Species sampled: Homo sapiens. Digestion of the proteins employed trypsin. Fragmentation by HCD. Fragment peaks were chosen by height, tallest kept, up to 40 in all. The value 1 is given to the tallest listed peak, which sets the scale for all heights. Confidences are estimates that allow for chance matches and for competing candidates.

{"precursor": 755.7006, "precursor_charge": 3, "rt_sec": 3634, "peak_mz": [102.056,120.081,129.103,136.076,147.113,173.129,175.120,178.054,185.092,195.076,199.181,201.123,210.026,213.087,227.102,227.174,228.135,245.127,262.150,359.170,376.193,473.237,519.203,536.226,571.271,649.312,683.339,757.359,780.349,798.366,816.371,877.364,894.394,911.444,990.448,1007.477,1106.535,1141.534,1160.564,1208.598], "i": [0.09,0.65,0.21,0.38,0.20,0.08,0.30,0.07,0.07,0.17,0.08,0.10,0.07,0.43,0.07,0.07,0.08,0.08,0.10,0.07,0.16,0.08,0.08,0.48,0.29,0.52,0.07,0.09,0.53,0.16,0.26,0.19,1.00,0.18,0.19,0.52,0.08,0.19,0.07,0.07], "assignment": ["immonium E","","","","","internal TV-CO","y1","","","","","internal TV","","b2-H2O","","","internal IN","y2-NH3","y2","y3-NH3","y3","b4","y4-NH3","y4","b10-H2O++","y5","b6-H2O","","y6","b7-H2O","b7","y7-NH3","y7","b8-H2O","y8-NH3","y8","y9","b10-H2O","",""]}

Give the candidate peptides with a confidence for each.
[Acetyl]-TSNKIDDIETVINMLC[Carbamidomethyl]NSR (confidence 0.99)

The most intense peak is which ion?
m/z 894.394 is assigned as y7, that is, the last 7 residues (NMLCNSR), charge 1+.

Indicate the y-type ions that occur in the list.
y1, y2, y3, y4, y5, y6, y7, y8 and y9.

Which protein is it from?
Sperm equatorial segment protein 1 (SPESP1, Q6UW49), residues 289 to 307.